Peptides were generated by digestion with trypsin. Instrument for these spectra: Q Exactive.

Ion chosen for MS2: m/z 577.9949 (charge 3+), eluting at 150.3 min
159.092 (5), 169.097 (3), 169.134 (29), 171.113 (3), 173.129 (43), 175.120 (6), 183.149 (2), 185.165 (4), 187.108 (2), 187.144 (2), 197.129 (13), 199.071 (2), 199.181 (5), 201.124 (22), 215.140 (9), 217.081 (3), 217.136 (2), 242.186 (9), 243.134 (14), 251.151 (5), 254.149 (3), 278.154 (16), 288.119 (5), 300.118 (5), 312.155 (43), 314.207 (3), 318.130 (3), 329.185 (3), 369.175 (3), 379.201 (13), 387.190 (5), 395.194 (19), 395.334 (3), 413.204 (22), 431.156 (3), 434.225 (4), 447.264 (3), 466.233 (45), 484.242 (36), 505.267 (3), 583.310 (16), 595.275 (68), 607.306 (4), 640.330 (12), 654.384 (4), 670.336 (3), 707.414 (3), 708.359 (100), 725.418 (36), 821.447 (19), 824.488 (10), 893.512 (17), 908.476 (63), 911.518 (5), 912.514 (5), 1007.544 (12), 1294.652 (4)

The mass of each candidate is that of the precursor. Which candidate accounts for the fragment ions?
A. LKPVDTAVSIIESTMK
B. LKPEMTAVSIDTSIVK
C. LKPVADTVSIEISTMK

Answer: A
Matched b and y ion counts: 14 for A, 1 for B and 12 for C.

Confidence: fairly high
Fragment ions: 708.359 -> y6, 595.275 -> y5, 908.476 -> y8, 466.233 -> y4, 312.155 -> PVD internal, 173.129 -> SI-CO internal, 484.242 -> PVDTA internal, 725.418 -> b7, 169.134 -> PV-CO internal, 413.204 -> PVDT internal, 201.124 -> SI internal, 821.447 -> y7, 893.512 -> b9-H2O, 583.310 -> PVDTAV internal, 278.154 -> y2, 243.134 -> IE internal, 197.129 -> PV internal, 379.201 -> y3, 1007.544 -> y9, 824.488 -> b8, 242.186 -> b2, 215.140 -> IE-CO internal, 912.514 -> b9 13C, 911.518 -> b9, 288.119 -> DTA internal, 387.190 -> VDTA internal, 300.118 -> EST-H2O internal, 1294.652 -> y12, 654.384 -> b6, 171.113 -> AV internal, 707.414 -> b7-H2O, 314.207 -> SII internal, 217.081 -> DT internal, 318.130 -> EST internal, 169.097 -> VS-H2O internal, 187.108 -> VS internal, 199.071 -> DT-H2O internal